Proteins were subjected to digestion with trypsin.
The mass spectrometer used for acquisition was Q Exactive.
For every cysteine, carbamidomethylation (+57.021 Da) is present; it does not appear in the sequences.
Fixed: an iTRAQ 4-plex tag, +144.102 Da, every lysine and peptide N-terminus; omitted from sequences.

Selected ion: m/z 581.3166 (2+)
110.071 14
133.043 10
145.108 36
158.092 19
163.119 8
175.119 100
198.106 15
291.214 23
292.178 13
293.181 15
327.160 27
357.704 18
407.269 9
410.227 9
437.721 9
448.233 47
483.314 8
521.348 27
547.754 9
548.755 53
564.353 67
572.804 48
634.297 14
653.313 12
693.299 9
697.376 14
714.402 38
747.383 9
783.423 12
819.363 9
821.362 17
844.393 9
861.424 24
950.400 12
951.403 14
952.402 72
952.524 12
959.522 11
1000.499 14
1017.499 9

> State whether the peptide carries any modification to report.
No modification to report.

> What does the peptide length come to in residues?
Length: 8 residues.

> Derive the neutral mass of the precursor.
Neutral mass: 1160.619 Da; formula: (m/z − 1.00728) × 2.

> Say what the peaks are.
175.119	y1
448.233	y3
634.297	y5
747.383	y6
861.424	y7
714.402	b5
357.704	b5++
437.721	b6++
158.092	y1-NH3
844.393	y7-NH3
697.376	b5-NH3
572.804	precursor-NH3++
133.043	imm(C(cam))
145.108	whole tag

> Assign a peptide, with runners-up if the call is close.
- RNLADCLR (0.99)